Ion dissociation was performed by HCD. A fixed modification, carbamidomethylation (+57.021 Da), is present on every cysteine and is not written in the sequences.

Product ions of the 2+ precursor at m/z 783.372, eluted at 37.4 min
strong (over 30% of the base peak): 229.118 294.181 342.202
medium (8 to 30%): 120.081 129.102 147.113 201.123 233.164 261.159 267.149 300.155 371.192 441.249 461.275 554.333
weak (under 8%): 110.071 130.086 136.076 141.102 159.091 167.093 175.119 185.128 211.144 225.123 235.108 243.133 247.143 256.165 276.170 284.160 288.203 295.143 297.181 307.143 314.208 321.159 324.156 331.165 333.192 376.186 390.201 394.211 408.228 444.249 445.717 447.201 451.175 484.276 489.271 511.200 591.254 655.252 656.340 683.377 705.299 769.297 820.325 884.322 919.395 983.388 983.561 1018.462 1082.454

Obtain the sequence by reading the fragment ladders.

The precursor ion at m/z 783.372 carries charge 2+, so its neutral mass is 1564.729 Da.

In the y series, reading runs from the C-terminus and begins at water plus a proton (19.018):
y1 147.113: +128.095 = K
y2 307.143: +160.030 = C(+57.02)
y4 511.200: +204.057 = tentatively G + M(+15.99), order unknown
y6 655.252: +144.052 = tentatively G + S, order unknown
y7 769.297: +114.045 = N
y8 884.322: +115.025 = D
y9 983.388: +99.066 = V
y10 1082.454: +99.066 = V
MH+ minus the last y ion: 483.28 = a gap (residues unknown)

b series, read from the N-terminus, starting from a proton (1.007):
b2 229.118: +228.111 = tentatively D + L/I, or E + V, or M + P, order unknown
b3 300.155: +71.037 = A
b4 371.192: +71.037 = A
b5 484.276: +113.084 = L/I

Together the steps give [228.111]AALVVDN[144.052][204.057]CK, with each open stretch written as its mass. Read L as L or I.

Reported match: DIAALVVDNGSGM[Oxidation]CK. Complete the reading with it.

DI weighs 228.111, for the gap of 228.111.
GS weighs 144.053, for the gap of 144.052.
GM[Oxidation] weighs 204.057, for the gap of 204.057.
Total: 1564.723 Da calculated, 1564.729 Da from the precursor.

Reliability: 99%
Fragment ions:
| m/z | ion |
|---|---|
| 147.113 | y1 |
| 307.143 | y2 |
| 511.200 | y4 |
| 655.252 | y6 |
| 769.297 | y7 |
| 884.322 | y8 |
| 983.388 | y9 |
| 1082.454 | y10 |
| 229.118 | b2 |
| 300.155 | b3 |
| 371.192 | b4 |
| 484.276 | b5 |
| 129.102 | y1-H2O |
| 130.086 | y1-NH3 |
| 447.201 | y4-CH4SO |
| 591.254 | y6-CH4SO |
| 705.299 | y7-CH4SO |
| 820.325 | y8-CH4SO |
| 919.395 | y9-CH4SO |
| 1018.462 | y10-CH4SO |
| 201.123 | a2 |
| 256.165 | int(IAA) |